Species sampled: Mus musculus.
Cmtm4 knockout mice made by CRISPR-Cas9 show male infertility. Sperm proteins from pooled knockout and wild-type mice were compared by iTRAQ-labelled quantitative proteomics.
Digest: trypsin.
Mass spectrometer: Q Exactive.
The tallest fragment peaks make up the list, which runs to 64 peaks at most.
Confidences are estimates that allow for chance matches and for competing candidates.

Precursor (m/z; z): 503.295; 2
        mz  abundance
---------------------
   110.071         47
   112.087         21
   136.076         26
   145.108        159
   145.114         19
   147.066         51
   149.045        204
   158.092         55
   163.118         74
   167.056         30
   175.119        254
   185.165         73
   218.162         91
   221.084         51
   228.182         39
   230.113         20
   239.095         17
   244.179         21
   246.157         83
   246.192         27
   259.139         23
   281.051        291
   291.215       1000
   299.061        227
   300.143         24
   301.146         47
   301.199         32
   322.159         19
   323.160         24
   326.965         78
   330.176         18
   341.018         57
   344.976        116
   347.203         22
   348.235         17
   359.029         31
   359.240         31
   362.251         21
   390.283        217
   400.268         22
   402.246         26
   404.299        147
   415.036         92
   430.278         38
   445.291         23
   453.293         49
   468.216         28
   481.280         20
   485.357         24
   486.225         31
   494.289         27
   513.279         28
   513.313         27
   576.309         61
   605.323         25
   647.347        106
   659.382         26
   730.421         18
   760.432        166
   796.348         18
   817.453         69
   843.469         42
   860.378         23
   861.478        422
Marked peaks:
* 175.12 = y1
* 347.20 = y3
* 576.31 = y5
* 647.35 = y6
* 760.43 = y7
* 246.16 = b1
* 359.24 = b2
* 430.28 = b3
* 659.38 = b5
* 730.42 = b6
* 158.09 = y1-NH3
* 259.14 = y2-NH3
* 330.18 = y3-NH3
* 513.31 = b4-H2O
* 218.16 = a1
* 494.29 = p-H2O++
* 112.09 = immonium R-NH3
* 145.11 = whole tag
Best candidate: [+144.1021]-TLATQATR, 0.99
Modified residues: an iTRAQ 4-plex tag on the N-terminus
Monoisotopic mass: 1004.5736 Da
Share of listed intensity explained: 24%
From protein: ADP-ribosylation factor GTPase-activating protein 3 (Arfgap3, Q9D8S3)
Location: 119-126
Protein's organism: Mus musculus
Order not shown by the fragments: T4-Q5